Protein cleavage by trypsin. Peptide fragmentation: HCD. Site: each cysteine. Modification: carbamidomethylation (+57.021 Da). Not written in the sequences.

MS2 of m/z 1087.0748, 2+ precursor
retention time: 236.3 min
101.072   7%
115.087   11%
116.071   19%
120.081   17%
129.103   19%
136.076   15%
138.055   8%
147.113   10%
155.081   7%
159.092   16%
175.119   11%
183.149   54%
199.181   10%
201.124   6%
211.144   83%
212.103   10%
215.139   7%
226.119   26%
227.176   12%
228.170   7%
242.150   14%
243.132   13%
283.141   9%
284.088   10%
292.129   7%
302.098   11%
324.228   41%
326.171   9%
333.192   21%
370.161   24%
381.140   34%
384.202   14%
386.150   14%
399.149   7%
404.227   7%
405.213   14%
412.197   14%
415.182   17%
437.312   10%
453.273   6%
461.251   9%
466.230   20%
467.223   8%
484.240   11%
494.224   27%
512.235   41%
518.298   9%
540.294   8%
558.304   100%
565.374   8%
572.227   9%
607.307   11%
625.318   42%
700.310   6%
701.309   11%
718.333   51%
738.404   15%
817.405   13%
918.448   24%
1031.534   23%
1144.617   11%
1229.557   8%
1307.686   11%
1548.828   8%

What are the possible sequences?
EGDPLILQYLLTVCPGAWK
Est. probability: 0.99

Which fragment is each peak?
101.072: immonium Q
129.103: y(1)-H2O+
136.076: immonium Y
147.113: y(1)+
155.081: int. PG
159.092: immonium W
183.149: int. PL-CO
199.181: int. LI-CO
201.124: int. TV
211.144: int. PL
215.139: int. LT
226.119: int. PGA
227.176: int. LI
242.150: int. LQ
284.088: b(3)-H2O+
292.129: int. QY
302.098: b(3)+
324.228: int. PLI
326.171: int. DPL
333.192: y(2)+
381.140: b(4)-H2O+
386.150: int. CPGA
399.149: b(4)+
404.227: y(3)+
405.213: int. LQY
412.197: int. PGAW
437.312: int. PLIL
461.251: y(4)+
484.240: a(5)+
494.224: b(5)-H2O+
512.235: b(5)+
518.298: int. ILQY
558.304: y(5)+
565.374: int. PLILQ
607.307: b(6)-H2O+
625.318: b(6)+
701.309: y(6)-NH3+
718.333: y(6)+
738.404: b(7)+
817.405: y(7)+
918.448: y(8)+
1031.534: y(9)+
1144.617: y(10)+
1307.686: y(11)+
1548.828: y(13)+